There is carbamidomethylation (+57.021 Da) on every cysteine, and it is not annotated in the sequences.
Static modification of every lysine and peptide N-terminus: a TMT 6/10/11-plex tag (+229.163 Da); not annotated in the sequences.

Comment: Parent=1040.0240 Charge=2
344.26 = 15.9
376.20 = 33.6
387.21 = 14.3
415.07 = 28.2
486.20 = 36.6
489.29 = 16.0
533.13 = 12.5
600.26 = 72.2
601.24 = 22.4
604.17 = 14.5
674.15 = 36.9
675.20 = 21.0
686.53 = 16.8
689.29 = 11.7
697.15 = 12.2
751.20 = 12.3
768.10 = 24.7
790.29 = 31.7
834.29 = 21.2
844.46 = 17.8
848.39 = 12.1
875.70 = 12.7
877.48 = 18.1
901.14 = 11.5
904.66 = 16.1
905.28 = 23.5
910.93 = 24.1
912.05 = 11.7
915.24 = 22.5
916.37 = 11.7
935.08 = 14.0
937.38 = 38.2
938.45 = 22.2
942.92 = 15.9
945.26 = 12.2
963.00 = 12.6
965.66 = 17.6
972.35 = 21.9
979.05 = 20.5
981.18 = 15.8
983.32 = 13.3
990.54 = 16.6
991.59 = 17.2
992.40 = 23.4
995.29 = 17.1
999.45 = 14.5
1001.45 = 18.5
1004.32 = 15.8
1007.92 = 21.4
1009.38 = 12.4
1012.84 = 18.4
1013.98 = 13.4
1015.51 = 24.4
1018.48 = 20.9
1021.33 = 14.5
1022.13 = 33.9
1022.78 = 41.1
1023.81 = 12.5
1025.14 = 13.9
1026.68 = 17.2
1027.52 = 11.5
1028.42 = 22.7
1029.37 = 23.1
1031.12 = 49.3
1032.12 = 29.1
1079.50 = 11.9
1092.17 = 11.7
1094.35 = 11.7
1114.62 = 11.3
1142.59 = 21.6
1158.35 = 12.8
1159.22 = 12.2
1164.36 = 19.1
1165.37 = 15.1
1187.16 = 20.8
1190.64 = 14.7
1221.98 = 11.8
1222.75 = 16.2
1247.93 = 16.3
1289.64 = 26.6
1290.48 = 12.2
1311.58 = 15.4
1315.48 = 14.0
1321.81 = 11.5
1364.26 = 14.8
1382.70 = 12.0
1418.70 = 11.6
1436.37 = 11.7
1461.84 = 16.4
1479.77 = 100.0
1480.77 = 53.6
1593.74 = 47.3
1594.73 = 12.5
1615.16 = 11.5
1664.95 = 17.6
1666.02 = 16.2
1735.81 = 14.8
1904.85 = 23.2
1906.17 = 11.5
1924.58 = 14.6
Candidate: NAANPAFNLFWAGWDR [99%]
Elemental formula: C95[13C]4H136N25[15N]O24; Mass error: +0.4 ppm; Intensity explained: 38%; Bonds covered: 13 of 15; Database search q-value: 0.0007; Source protein: Protease 1 (P15636); Residues: 326-341; Termini: one end was not made by the enzyme
Fragment ions:
344.26 b1
387.21 a2
415.07 b2
486.20 b3
533.13 y4
600.26 b4
601.24 b4 isotope
604.17 y5
790.29 y6
937.38 y7
938.45 y7 isotope
1001.45 a8
1029.37 b8
1031.12 parent-H2O^2
1142.59 b9
1164.36 y9
1165.37 y9 isotope
1289.64 b10
1290.48 b10 isotope
1311.58 y10
1382.70 y11
1479.77 y12
1480.77 y12 isotope
1593.74 y13
1594.73 y13 isotope
1735.81 y15
1904.85 b15

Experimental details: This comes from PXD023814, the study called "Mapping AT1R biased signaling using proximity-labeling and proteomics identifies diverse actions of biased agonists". Source organism: Homo sapiens. Experimental condition: material: cells (streptavidin-enriched proximity-labeled proteins); genotype: doxycycline-inducible AT1R-APEX overexpression; extract: biotin-streptavidin enrichment; method: TMT multiplexed labeling, Orbitrap. Cleavage enzyme: trypsin. Precursor fragmentation: CID. Fragments were measured at unit resolution, so match them within 0.5 m/z.